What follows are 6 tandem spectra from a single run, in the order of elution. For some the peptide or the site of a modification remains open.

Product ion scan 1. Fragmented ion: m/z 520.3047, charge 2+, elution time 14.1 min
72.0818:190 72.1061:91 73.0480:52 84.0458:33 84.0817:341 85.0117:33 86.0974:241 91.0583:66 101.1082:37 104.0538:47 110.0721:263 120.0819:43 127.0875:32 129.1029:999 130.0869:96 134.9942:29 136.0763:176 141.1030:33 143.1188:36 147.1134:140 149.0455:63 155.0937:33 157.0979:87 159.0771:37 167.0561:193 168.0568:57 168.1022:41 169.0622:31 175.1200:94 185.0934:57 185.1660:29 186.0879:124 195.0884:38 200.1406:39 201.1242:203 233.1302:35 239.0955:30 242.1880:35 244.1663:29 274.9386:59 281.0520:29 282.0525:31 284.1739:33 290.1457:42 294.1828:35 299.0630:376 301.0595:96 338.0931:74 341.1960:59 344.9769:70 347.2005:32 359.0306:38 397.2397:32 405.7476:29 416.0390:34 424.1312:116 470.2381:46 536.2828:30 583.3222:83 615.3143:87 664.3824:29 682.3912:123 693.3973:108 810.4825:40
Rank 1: DLKVIEGHK with an M+1 precursor (secure)
Calculated monoisotopic mass: 1037.5869 Da; Bond coverage: 7 of 8
Annotation:
72.0818 190 Imm-V
72.1061 91 n/a
73.0480 52 n/a
84.0458 33 Imm-E-H2O
84.0817 341 Imm-K-NH3
85.0117 33 n/a
86.0974 241 Imm-L/I
91.0583 66 n/a
101.1082 37 Imm-K
104.0538 47 n/a
110.0721 263 Imm-H
120.0819 43 n/a
127.0875 32 n/a
129.1029 999 y1-H2O
130.0869 96 y1-NH3
134.9942 29 n/a
136.0763 176 n/a
141.1030 33 n/a
143.1188 36 n/a
147.1134 140 y1
149.0455 63 n/a
155.0937 33 n/a
157.0979 87 n/a
159.0771 37 n/a
167.0561 193 n/a
168.0568 57 n/a
168.1022 41 n/a
169.0622 31 n/a
175.1200 94 n/a
185.0934 57 n/a
185.1660 29 n/a
186.0879 124 n/a
195.0884 38 n/a
200.1406 39 n/a
201.1242 203 a2
233.1302 35 n/a
239.0955 30 n/a
242.1880 35 n/a
244.1663 29 n/a
274.9386 59 n/a
281.0520 29 n/a
282.0525 31 n/a
284.1739 33 y2
290.1457 42 n/a
294.1828 35 n/a
299.0630 376 n/a
301.0595 96 n/a
338.0931 74 n/a
341.1960 59 y3
344.9769 70 n/a
347.2005 32 n/a
359.0306 38 n/a
397.2397 32 n/a
405.7476 29 y7 2+
416.0390 34 n/a
424.1312 116 n/a
470.2381 46 y4
536.2828 30 n/a
583.3222 83 y5
615.3143 87 n/a
664.3824 29 y6-H2O
682.3912 123 y6
693.3973 108 n/a
810.4825 40 y7

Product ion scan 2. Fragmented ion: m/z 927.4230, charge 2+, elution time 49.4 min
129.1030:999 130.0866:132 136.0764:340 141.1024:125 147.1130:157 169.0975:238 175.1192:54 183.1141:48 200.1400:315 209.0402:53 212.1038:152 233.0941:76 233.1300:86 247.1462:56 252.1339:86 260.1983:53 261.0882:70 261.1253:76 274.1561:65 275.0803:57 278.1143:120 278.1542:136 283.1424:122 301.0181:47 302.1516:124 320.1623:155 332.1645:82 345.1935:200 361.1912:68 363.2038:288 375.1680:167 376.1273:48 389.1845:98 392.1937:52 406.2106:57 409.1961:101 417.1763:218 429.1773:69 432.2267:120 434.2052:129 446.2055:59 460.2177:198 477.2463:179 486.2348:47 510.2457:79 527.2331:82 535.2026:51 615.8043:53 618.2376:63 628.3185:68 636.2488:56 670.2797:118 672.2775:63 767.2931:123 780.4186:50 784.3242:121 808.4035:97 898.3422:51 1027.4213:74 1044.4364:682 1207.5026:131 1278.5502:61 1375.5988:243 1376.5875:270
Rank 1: AKYNPAYPYNC[Carbamidomethyl]TMMK with an M+2 precursor (secure)
Calculated monoisotopic mass: 1850.8154 Da; Bond coverage: 12 of 14; Source protein: Nitrite oxidoreductase subunit A (narG, Q1PZD8)
Annotation:
129.1030 999 y1-H2O
130.0866 132 y1-NH3
136.0764 340 Imm-Y
141.1024 125 internal PA-CO
147.1130 157 y1
169.0975 238 internal PA
175.1192 54 n/a
183.1141 48 b2-NH3
200.1400 315 b2
209.0402 53 n/a
212.1038 152 internal NP
233.0941 76 n/a
233.1300 86 n/a
247.1462 56 n/a
252.1339 86 n/a
260.1983 53 n/a
261.0882 70 n/a
261.1253 76 y2-NH3
274.1561 65 n/a
275.0803 57 internal NC[Carbamidomethyl]
278.1143 120 internal YN
278.1542 136 y2
283.1424 122 internal NPA
301.0181 47 n/a
302.1516 124 n/a
320.1623 155 n/a
332.1645 82 internal PAY
345.1935 200 b3-H2O
361.1912 68 n/a
363.2038 288 b3
375.1680 167 internal YNP
376.1273 48 n/a
389.1845 98 n/a
392.1937 52 n/a
406.2106 57 internal KYN
409.1961 101 y3
417.1763 218 n/a
429.1773 69 n/a
432.2267 120 n/a
434.2052 129 n/a
446.2055 59 internal YNPA
460.2177 198 b4-NH3
477.2463 179 b4
486.2348 47 n/a
510.2457 79 y4
527.2331 82 n/a
535.2026 51 internal PYNC[Carbamidomethyl]
615.8043 53 n/a
618.2376 63 n/a
628.3185 68 b6-NH3
636.2488 56 internal PYNC[Carbamidomethyl]T
670.2797 118 y5
672.2775 63 n/a
767.2931 123 y6-NH3
780.4186 50 n/a
784.3242 121 y6
808.4035 97 b7
898.3422 51 n/a
1027.4213 74 y8-NH3
1044.4364 682 y8
1207.5026 131 y9
1278.5502 61 y10
1375.5988 243 y11
1376.5875 270 n/a

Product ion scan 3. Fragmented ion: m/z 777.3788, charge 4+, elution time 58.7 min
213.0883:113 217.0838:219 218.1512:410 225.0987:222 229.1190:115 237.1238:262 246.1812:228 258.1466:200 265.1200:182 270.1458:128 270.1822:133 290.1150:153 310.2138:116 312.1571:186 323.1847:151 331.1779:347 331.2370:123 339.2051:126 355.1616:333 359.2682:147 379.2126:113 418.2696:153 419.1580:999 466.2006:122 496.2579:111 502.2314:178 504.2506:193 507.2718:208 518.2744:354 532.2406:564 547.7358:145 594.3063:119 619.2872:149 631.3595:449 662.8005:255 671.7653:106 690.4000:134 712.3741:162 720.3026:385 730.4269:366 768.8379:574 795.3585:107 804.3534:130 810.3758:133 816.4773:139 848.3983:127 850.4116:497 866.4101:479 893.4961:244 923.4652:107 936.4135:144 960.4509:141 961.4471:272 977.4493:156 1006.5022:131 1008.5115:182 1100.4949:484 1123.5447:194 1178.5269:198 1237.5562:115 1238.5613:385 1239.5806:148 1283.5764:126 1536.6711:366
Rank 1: LSESPSHGKPVITYAPDSHGSEDYMSLAK with an M+3 precursor (probable)
Calculated monoisotopic mass: 3102.4604 Da; Bond coverage: 13 of 28; Source protein: Similar to chromosome partitioning protein ParA (parA, Q1PY47)
Annotation:
213.0883 113 n/a
217.0838 219 n/a
218.1512 410 y2
225.0987 222 n/a
229.1190 115 n/a
237.1238 262 n/a
246.1812 228 n/a
258.1466 200 n/a
265.1200 182 n/a
270.1458 128 n/a
270.1822 133 n/a
290.1150 153 n/a
310.2138 116 internal PVI
312.1571 186 b3-H2O
323.1847 151 internal HGK
331.1779 347 n/a
331.2370 123 y3
339.2051 126 n/a
355.1616 333 n/a
359.2682 147 n/a
379.2126 113 n/a
418.2696 153 y4
419.1580 999 n/a
466.2006 122 n/a
496.2579 111 n/a
502.2314 178 n/a
504.2506 193 n/a
507.2718 208 internal PSHGK
518.2744 354 n/a
532.2406 564 n/a
547.7358 145 n/a
594.3063 119 n/a
619.2872 149 y11 2+
631.3595 449 n/a
662.8005 255 y12 2+
671.7653 106 n/a
690.4000 134 n/a
712.3741 162 y6
720.3026 385 y13 2+
730.4269 366 n/a
768.8379 574 y14 2+
795.3585 107 b8
804.3534 130 y15 2+
810.3758 133 y7-NH3
816.4773 139 n/a
848.3983 127 n/a
850.4116 497 n/a
866.4101 479 n/a
893.4961 244 n/a
923.4652 107 b9
936.4135 144 y17 2+
960.4509 141 n/a
961.4471 272 n/a
977.4493 156 n/a
1006.5022 131 n/a
1008.5115 182 n/a
1100.4949 484 y10
1123.5447 194 n/a
1178.5269 198 n/a
1237.5562 115 y11
1238.5613 385 y11 isotope
1239.5806 148 n/a
1283.5764 126 n/a
1536.6711 366 y14

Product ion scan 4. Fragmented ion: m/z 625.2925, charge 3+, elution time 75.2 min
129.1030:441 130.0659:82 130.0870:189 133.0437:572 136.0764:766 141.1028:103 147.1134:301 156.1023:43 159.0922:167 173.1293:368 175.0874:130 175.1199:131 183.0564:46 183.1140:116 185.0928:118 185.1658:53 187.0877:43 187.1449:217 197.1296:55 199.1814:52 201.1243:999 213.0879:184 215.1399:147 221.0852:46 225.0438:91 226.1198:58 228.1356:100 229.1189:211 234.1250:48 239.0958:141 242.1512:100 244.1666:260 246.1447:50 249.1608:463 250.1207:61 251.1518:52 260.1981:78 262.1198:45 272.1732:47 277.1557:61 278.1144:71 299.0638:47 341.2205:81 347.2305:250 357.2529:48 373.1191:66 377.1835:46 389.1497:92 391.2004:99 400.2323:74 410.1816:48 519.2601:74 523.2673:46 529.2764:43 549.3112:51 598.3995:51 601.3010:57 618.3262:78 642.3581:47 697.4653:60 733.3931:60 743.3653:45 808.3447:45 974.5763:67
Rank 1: DLC[Carbamidomethyl]PDWSGQHIW[Dioxidation]SLK (outside chance); alternatively DLC[Carbamidomethyl]PDW[Dioxidation]SGQHIWSLK (outside chance)
The doubt is over which residue is modified.
Annotation (top candidate):
129.1030 441 y1-H2O
130.0659 82 n/a
130.0870 189 y1-NH3
133.0437 572 Imm-C(cam)
136.0764 766 n/a
141.1028 103 n/a
147.1134 301 y1
156.1023 43 n/a
159.0922 167 Imm-W
173.1293 368 n/a
175.0874 130 n/a
175.1199 131 n/a
183.0564 46 n/a
183.1140 116 n/a
185.0928 118 n/a
185.1658 53 n/a
187.0877 43 n/a
187.1449 217 n/a
197.1296 55 n/a
199.1814 52 n/a
201.1243 999 a2
213.0879 184 n/a
215.1399 147 n/a
221.0852 46 n/a
225.0438 91 n/a
226.1198 58 n/a
228.1356 100 n/a
229.1189 211 b2
234.1250 48 n/a
239.0958 141 n/a
242.1512 100 n/a
244.1666 260 n/a
246.1447 50 n/a
249.1608 463 n/a
250.1207 61 n/a
251.1518 52 n/a
260.1981 78 y2
262.1198 45 n/a
272.1732 47 n/a
277.1557 61 n/a
278.1144 71 n/a
299.0638 47 n/a
341.2205 81 n/a
347.2305 250 y3
357.2529 48 n/a
373.1191 66 internal C[Carbamidomethyl]PD
377.1835 46 n/a
389.1497 92 b3
391.2004 99 n/a
400.2323 74 n/a
410.1816 48 internal SGQH
519.2601 74 n/a
523.2673 46 n/a
529.2764 43 n/a
549.3112 51 n/a
598.3995 51 n/a
601.3010 57 n/a
618.3262 78 n/a
642.3581 47 n/a
697.4653 60 n/a
733.3931 60 n/a
743.3653 45 y12 2+
808.3447 45 n/a
974.5763 67 n/a

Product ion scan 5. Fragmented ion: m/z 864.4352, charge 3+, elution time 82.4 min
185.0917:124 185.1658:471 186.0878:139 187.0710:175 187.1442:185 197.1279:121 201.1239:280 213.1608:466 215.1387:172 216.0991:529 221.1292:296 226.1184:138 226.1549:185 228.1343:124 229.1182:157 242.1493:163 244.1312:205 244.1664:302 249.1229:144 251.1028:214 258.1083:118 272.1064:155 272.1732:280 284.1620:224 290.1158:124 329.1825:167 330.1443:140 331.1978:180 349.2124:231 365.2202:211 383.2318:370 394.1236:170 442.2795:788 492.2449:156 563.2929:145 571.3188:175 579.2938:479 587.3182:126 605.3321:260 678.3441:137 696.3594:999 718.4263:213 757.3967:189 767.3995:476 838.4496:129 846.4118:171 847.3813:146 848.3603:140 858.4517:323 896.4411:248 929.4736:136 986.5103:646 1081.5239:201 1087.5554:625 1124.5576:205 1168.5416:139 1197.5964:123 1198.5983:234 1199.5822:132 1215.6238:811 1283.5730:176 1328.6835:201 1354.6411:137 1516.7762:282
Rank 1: TFDKIIFSNGLADSGQEAPSYTTK with an M+1 precursor (uncertain); alternatively TFDKIIFSN[Deamidated]GLADSGQEAPSYTTK (outside chance)
The extra dalton could be deamidation or an isotope peak.
Source protein: Exported protein (KsCSTR_37890, Q1Q637)
Annotation (top candidate):
185.0917 124 n/a
185.1658 471 n/a
186.0878 139 n/a
187.0710 175 n/a
187.1442 185 n/a
197.1279 121 n/a
201.1239 280 n/a
213.1608 466 n/a
215.1387 172 n/a
216.0991 529 n/a
221.1292 296 a2
226.1184 138 n/a
226.1549 185 n/a
228.1343 124 n/a
229.1182 157 n/a
242.1493 163 internal GLA
244.1312 205 n/a
244.1664 302 n/a
249.1229 144 b2
251.1028 214 n/a
258.1083 118 n/a
272.1064 155 n/a
272.1732 280 n/a
284.1620 224 n/a
290.1158 124 n/a
329.1825 167 n/a
330.1443 140 n/a
331.1978 180 y3-H2O
349.2124 231 y3
365.2202 211 n/a
383.2318 370 n/a
394.1236 170 n/a
442.2795 788 n/a
492.2449 156 b4
563.2929 145 n/a
571.3188 175 n/a
579.2938 479 n/a
587.3182 126 b5-H2O
605.3321 260 b5
678.3441 137 y6-H2O
696.3594 999 y6
718.4263 213 b6
757.3967 189 n/a
767.3995 476 y7
838.4496 129 n/a
846.4118 171 n/a
847.3813 146 n/a
848.3603 140 n/a
858.4517 323 n/a
896.4411 248 y8
929.4736 136 n/a
986.5103 646 n/a
1081.5239 201 y10
1087.5554 625 n/a
1124.5576 205 n/a
1168.5416 139 y11
1197.5964 123 n/a
1198.5983 234 n/a
1199.5822 132 n/a
1215.6238 811 n/a
1283.5730 176 y12
1328.6835 201 n/a
1354.6411 137 n/a
1516.7762 282 n/a

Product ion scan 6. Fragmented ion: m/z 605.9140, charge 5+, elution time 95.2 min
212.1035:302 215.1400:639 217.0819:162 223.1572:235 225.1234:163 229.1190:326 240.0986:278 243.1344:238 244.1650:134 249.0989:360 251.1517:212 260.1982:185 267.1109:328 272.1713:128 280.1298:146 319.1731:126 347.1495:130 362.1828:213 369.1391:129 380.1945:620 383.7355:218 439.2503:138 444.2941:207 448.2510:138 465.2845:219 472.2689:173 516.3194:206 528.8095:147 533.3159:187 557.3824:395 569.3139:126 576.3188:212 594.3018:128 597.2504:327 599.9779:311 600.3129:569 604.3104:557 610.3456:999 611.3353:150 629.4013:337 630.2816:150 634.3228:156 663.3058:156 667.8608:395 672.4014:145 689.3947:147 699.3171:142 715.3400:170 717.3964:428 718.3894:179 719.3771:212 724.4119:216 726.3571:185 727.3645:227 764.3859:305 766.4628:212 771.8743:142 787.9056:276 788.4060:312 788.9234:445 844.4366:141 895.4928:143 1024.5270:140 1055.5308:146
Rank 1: ELLEHILTDEEKHANDLEEHLQQIK with an M+1 precursor (probable)
Calculated monoisotopic mass: 3023.5200 Da; Bond coverage: 11 of 24; Source protein: Bacterioferritin (bfr, Q1Q5F8)
Annotation:
212.1035 302 n/a
215.1400 639 a2
217.0819 162 n/a
223.1572 235 n/a
225.1234 163 b2-H2O
229.1190 326 n/a
240.0986 278 n/a
243.1344 238 b2
244.1650 134 n/a
249.0989 360 n/a
251.1517 212 n/a
260.1982 185 y2
267.1109 328 n/a
272.1713 128 n/a
280.1298 146 n/a
319.1731 126 n/a
347.1495 130 n/a
362.1828 213 internal LEH-H2O
369.1391 129 n/a
380.1945 620 internal LEH
383.7355 218 y6 2+
439.2503 138 y7-H2O 2+
444.2941 207 n/a
448.2510 138 y7 2+
465.2845 219 internal HILT
472.2689 173 n/a
516.3194 206 y4
528.8095 147 n/a
533.3159 187 n/a
557.3824 395 n/a
569.3139 126 y9 2+
576.3188 212 n/a
594.3018 128 n/a
597.2504 327 n/a
599.9779 311 n/a
600.3129 569 n/a
604.3104 557 b5-H2O
610.3456 999 n/a
611.3353 150 n/a
629.4013 337 y5
630.2816 150 n/a
634.3228 156 n/a
663.3058 156 n/a
667.8608 395 n/a
672.4014 145 n/a
689.3947 147 n/a
699.3171 142 n/a
715.3400 170 n/a
717.3964 428 b6-H2O
718.3894 179 n/a
719.3771 212 y12 2+
724.4119 216 n/a
726.3571 185 y18 3+
727.3645 227 n/a
764.3859 305 n/a
766.4628 212 y6
771.8743 142 n/a
787.9056 276 y13 2+
788.4060 312 y13 2+ isotope
788.9234 445 n/a
844.4366 141 n/a
895.4928 143 y7
1024.5270 140 y8
1055.5308 146 n/a

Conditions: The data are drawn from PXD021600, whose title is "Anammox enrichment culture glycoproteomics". Species in the dataset: Candidatus Kuenenia stuttgartensis and Candidatus Brocadia sapporoensis. Bead-beating lysis, TCA precipitation, reduction/alkylation, trypsin digestion, HLB desalting, optional ZIC glycopeptide enrichment or in-gel digestion; nanoLC C18 on Q Exactive Plus, DDA top10 (MS2 17K or 140K resolution). Conditions of this sample: material: enrichment culture biomass. Proteins were subjected to digestion with trypsin. The fragments were produced by HCD.